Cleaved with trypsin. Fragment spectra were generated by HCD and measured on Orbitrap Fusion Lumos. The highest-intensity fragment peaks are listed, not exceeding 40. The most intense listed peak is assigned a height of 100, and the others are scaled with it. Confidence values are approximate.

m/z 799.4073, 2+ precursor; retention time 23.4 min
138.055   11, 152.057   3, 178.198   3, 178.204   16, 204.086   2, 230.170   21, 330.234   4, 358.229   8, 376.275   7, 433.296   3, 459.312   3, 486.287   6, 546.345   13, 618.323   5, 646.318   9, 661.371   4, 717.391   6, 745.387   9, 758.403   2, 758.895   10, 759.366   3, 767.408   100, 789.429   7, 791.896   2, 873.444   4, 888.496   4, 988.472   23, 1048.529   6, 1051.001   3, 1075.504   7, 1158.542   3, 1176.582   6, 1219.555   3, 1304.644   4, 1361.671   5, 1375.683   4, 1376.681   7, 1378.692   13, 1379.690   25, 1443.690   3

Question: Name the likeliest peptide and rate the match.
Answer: [+229.1629]-QQC[+57.0215]VQDSM[+15.9949]K[+229.1629]
Reliability: secure

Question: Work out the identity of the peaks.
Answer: {"767.408": "precursor-CH4SO++", "988.472": "b6", "230.170": "cleaved tag", "546.345": "y3-CH4SO", "745.387": "b4", "646.318": "b3", "358.229": "b1", "376.275": "y1", "1075.504": "b7", "789.429": "y5-CH4SO", "1048.529": "y7-CH4SO", "486.287": "b2", "1176.582": "y8-CH4SO", "717.391": "a4", "618.323": "a3", "888.496": "y6-CH4SO", "330.234": "a1", "873.444": "b5", "661.371": "y4-CH4SO", "1158.542": "b8-CH4SO", "459.312": "y2-CH4SO"}